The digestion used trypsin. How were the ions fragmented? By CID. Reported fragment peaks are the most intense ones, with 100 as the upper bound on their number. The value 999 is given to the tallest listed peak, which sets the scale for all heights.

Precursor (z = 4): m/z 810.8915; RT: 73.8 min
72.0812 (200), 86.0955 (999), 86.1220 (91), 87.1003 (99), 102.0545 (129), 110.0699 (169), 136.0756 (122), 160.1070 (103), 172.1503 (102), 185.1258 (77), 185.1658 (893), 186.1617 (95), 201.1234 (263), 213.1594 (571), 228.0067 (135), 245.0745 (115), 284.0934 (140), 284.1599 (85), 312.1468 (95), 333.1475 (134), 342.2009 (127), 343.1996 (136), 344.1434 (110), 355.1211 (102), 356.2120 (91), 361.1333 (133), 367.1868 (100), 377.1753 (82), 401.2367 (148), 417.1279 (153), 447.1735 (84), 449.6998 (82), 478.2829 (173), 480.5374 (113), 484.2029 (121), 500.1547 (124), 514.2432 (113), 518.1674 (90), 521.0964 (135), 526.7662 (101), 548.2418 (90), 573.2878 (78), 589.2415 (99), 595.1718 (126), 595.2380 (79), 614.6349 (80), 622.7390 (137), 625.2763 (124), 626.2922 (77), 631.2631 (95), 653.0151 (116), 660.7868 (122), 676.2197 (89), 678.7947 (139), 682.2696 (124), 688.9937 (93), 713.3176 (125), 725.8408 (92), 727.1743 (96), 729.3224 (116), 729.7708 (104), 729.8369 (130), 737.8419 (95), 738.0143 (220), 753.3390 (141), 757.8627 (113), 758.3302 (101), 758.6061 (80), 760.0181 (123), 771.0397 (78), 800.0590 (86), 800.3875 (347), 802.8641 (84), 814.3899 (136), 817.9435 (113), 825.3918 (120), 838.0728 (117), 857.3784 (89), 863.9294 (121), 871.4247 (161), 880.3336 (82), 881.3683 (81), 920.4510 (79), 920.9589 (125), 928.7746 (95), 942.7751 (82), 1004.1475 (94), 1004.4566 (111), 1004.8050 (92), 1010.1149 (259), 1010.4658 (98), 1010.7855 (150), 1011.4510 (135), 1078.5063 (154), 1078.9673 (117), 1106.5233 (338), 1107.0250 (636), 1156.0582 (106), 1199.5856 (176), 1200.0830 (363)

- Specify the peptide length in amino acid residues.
  Residue count: 31.

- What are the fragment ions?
  y(7) = 857.3784, y(9)++ = 548.2418, y(11)++ = 625.2763, y(13)++ = 729.3224, y(15)++ = 814.3899, y(16)++ = 863.9294, y(17)++ = 920.4510, y(21)++ = 1106.5233, y(21)+++ = 738.0143, y(22)++ = 1156.0582, y(22)+++ = 771.0397, y(23)++ = 1199.5856, y(23)+++ = 800.0590, y(25)+++ = 871.4247, y(27)+++ = 928.7746, b(2) = 213.1594, b(3) = 342.2009, b(5) = 514.2432, y(5)-H2O++ = 312.1468, b(8)-H2O = 825.3918, a(2) = 185.1658, internal-VED = 344.1434, internal-TISV = 401.2367, Imm-V = 72.0812, Imm-L/I = 86.0955, Imm-E = 102.0545, Imm-H = 110.0699, Imm-Y = 136.0756, Imm-L/I isotope = 87.1003, y(17)++ isotope = 920.9589, y(21)++ isotope = 1107.0250, y(23)++ isotope = 1200.0830

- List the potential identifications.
  LVEDGDTISVGDAELVAVHAPGHTSEMTAYR
Certainty: secure, 99%

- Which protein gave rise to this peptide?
  Beta-lactamase (gloB, I3R4U4), residues 209 to 239.

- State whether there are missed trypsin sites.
  Count: 0.

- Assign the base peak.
  The ion observed at m/z 86.0955 is Imm-L/I. It represents the immonium ion of leucine or isoleucine.